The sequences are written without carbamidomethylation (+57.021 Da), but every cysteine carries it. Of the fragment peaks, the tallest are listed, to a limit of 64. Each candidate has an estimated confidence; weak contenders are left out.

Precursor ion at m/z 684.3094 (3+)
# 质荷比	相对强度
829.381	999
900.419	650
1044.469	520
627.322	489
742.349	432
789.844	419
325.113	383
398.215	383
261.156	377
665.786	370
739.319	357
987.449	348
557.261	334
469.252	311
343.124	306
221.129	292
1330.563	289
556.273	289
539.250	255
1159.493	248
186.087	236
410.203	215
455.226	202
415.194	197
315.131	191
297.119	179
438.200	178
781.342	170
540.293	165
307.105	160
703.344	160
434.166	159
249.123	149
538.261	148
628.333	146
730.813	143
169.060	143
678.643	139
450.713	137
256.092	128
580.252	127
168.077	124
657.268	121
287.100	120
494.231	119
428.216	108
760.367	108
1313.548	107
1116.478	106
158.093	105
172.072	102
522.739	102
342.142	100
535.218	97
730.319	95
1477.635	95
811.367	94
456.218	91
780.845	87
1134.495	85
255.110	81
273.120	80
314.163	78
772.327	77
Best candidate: QGSSLTFGNDGSASDSAAHNK 0.99
PTMs: none; Elemental formula: C82H127N27O35; Theoretical neutral mass: 2049.8988 Da; Mass error: +3.7 ppm; Intensity explained: 80%; Cleavages seen: 16 of 20; From protein: Microtubule-associated protein Jupiter (RvY_17622-1, A0A1D1W8J4); Measured neutral mass: 2049.906 Da; Order not shown by the fragments: Q1-G2, S4-L5, G8-N9, N20-K21
Fragment ions: {"a2": 158.093, "b2-H2O": 168.077, "b2-NH3": 169.060, "int(GN)": 172.072, "b2": 186.087, "int(TF-CO)": 221.129, "int(TF)": 249.123, "b3-H2O": 255.110, "b3-NH3": 256.092, "y2": 261.156, "b3": 273.120, "int(GND)": 287.100, "y6++": 314.163, "b4-H2O": 342.142, "b4-NH3": 343.124, "y3": 398.215, "y8++": 415.194, "int(FGND)": 434.166, "y9++": 450.713, "b5-H2O": 455.226, "y4": 469.252, "y10++": 494.231, "y11++": 522.739, "y5": 540.293, "b6-H2O": 556.273, "b6-NH3": 557.261, "y12++": 580.252, "y6": 627.322, "y14-NH3++": 657.268, "y14++": 665.786, "b7-H2O": 703.344, "y15-H2O++": 730.319, "y15-NH3++": 730.813, "y15++": 739.319, "y7": 742.349, "b8-H2O": 760.367, "y16-H2O++": 780.845, "y16++": 789.844, "y8-H2O": 811.367, "y8": 829.381, "y9": 900.419, "y10": 987.449, "y11": 1044.469, "y12": 1159.493, "y14-NH3": 1313.548, "y14": 1330.563, "y15": 1477.635}

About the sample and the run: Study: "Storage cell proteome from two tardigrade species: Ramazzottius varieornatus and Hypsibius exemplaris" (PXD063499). The study's record names Ramazzottius varieornatus and Hypsibius exemplaris. The sample was digested using trypsin. Instrument used: Orbitrap Exploris 480. Fragmentation used: HCD.